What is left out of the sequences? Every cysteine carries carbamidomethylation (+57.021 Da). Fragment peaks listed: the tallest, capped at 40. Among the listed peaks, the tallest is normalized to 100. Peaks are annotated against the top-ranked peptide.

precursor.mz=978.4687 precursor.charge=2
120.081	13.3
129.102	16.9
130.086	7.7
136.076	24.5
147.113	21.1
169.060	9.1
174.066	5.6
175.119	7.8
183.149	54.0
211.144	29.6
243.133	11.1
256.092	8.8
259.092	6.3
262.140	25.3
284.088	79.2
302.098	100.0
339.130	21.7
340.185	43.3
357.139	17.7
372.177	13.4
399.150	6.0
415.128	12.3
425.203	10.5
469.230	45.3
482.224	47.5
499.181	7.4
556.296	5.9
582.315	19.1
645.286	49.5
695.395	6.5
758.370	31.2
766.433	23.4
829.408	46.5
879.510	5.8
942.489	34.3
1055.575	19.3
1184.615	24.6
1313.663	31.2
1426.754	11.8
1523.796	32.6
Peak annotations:
302.098,b3
284.088,b3-H2O
183.149,int PL-CO
645.286,y5
482.224,y4
829.408,y7
469.230,int PLEE
340.185,int PLE
942.489,y8
1523.796,y13
1313.663,y11
758.370,y6
211.144,int PL
262.140,y2
1184.615,y10
136.076,immonium Y
147.113,y1
1055.575,y9
582.315,int PLEEL
129.102,y1-H2O
372.177,int LEE
415.128,b4-H2O
1426.754,y12
243.133,int LE
425.203,y3
169.060,b2-H2O
130.086,y1-NH3
499.181,int YGYD
695.395,int PLEELL
259.092,int EE
Top candidate: EGDMPLEELLALYGYDK [0.99]
Molecular formula: C88H134N18O30S
Monoisotopic mass: 1954.9234 Da
Mass error: -0.3 ppm
Intensity explained: 88%
Protein match: Mesoderm induction early response protein 1 (LOC118265139, A0A2H1VD72)
Protein positions: 67-83

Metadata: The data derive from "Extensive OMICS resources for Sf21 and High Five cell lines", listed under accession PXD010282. Organisms in this study: Spodoptera frugiperda and Trichoplusia ni. Sample conditions: strain: Sf21; material: cells; extract: tryptic peptides, high pH reversed-phase prefractionated; method: MaxQuant Andromeda peak list, HCD FTMS. The proteins were cleaved with trypsin. Where isotope peaks gave a fragment's charge, it was converted to its singly charged m/z.